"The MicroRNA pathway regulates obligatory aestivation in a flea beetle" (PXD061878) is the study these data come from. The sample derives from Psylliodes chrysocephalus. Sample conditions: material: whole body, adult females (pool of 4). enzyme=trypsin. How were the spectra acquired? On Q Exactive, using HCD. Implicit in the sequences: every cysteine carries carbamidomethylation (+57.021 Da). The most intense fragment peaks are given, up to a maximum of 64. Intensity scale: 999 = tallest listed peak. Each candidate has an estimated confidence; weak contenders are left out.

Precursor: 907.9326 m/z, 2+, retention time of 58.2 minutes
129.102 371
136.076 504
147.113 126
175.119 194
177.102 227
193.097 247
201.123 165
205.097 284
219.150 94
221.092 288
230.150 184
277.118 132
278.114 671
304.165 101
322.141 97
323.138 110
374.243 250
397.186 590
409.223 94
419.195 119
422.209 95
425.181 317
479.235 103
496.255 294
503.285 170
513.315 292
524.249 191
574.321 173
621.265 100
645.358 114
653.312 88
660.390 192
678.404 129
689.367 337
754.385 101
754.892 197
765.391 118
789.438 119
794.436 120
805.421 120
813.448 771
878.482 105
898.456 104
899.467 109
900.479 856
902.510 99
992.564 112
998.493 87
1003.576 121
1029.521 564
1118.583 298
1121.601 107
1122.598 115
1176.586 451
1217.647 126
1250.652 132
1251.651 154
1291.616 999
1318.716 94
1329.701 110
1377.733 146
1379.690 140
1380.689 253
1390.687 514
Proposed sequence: GYGFVDFESPAAAEGAVK
Probability correct: 0.99
Close rivals: nothing close
PTMs: none; Formula: C83H119N19O27; Calculated mass: 1813.8523 Da; Error: -0.9 ppm; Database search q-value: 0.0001; Protein: Protein alan shepard (PSYICH_LOCUS2240, A0A9P0CKS3); Protein positions: 229-246; Precursor neutral mass: 1813.851 Da; Order taken from the database: G1-Y2, P10-A11, G15-V17
Annotation:
129.10  y1-18
136.08  immonium Y
147.11  y1
177.10  int(GF-28)
193.10  a2
205.10  int(GF)
221.09  b2
277.12  int(FE)
278.11  b3
304.17  int(GFV)
374.24  y4
397.19  a4
419.20  int(GFVD)
425.18  b4
496.26  a5
503.29  y5
524.25  b5
574.32  y6
621.27  b6-18
645.36  y7
813.45  y9
900.48  y10
1029.52  y11
1176.59  y12
1291.62  y13
1390.69  y14
Likely also present: SAYSSTVDTLEFPQIR, 2+, precursor 907.46. Ions: y1 175.12, b3 322.14, y4 513.32, y7 902.51, y9 1118.58, y10 1217.65